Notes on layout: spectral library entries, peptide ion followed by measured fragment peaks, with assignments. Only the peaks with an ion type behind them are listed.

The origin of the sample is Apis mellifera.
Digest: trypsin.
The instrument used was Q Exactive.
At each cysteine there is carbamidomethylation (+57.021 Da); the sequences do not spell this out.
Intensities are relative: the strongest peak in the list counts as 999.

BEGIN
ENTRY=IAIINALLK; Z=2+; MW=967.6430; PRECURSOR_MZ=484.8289
129.1022 666 "y1-H2O"
130.0861 275 "y1-NH3"
147.1125 408 "y1"
157.1336 999 "a2"
185.1285 855 "b2"
260.1963 252 "y2"
525.3356 261 "b5"
558.3622 613 "y5"
671.4490 944 "y6"
784.5289 923 "y7"
855.5679 890 "y8"
END
How sure: very high, 99%